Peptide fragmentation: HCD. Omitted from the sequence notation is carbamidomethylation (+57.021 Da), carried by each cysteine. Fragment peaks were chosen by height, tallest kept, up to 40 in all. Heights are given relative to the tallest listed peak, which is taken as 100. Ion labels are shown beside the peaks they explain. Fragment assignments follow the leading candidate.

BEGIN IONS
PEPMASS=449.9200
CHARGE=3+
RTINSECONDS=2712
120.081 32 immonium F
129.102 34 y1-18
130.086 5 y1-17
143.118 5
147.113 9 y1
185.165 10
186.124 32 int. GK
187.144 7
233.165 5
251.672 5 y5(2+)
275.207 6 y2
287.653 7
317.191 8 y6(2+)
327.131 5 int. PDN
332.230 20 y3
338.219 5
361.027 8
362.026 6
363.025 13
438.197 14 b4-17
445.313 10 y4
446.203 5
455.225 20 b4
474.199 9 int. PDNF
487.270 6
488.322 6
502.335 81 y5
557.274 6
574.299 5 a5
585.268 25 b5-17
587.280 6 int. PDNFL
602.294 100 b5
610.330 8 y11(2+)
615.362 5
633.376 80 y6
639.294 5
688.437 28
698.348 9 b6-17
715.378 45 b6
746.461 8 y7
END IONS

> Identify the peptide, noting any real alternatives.
#1 KPDNFLMGLGKK - 99%